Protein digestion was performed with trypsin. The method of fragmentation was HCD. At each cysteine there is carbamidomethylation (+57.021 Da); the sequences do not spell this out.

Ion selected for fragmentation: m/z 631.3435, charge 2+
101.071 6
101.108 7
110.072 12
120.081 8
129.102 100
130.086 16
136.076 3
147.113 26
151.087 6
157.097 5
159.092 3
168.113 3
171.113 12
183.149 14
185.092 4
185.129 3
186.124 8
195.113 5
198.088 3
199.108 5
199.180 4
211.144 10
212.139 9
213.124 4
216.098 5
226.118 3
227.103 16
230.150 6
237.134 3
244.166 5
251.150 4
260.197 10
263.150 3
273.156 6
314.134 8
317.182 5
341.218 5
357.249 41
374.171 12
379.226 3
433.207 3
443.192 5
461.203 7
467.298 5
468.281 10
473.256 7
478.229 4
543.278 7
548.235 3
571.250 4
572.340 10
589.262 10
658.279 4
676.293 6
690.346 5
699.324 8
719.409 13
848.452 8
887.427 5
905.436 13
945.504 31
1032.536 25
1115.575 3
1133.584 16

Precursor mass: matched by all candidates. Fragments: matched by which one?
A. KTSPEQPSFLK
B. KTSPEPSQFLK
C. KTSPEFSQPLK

Option C. Matches among the b and y ions: 12 for A, 12 for B and 16 for C.

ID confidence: near certain, 99%
Matched peaks: 101.071 -> Q immonium | 101.108 -> a(1) | 120.081 -> F immonium | 129.102 -> y(1)-H2O | 130.086 -> y(1)-NH3 | 147.113 -> y(1) | 157.097 -> internal SP-CO | 183.149 -> internal PL-CO | 185.092 -> internal SP | 198.088 -> internal SQ-H2O | 199.108 -> internal PE-CO | 211.144 -> internal PL | 212.139 -> b(2)-H2O | 213.124 -> b(2)-NH3 | 216.098 -> internal SQ | 226.118 -> internal QP | 227.103 -> internal PE | 230.150 -> b(2) | 260.197 -> y(2) | 314.134 -> internal SPE | 317.182 -> b(3) | 357.249 -> y(3) | 374.171 -> internal PEF | 461.203 -> internal SPEF | 467.298 -> y(4)-H2O | 468.281 -> y(4)-NH3 | 473.256 -> y(8)^2 | 543.278 -> b(5) | 572.340 -> y(5) | 589.262 -> internal PEFSQ | 690.346 -> b(6) | 719.409 -> y(6) | 848.452 -> y(7) | 887.427 -> b(8)-H2O | 905.436 -> b(8) | 945.504 -> y(8) | 1032.536 -> y(9) | 1115.575 -> b(10) | 1133.584 -> y(10)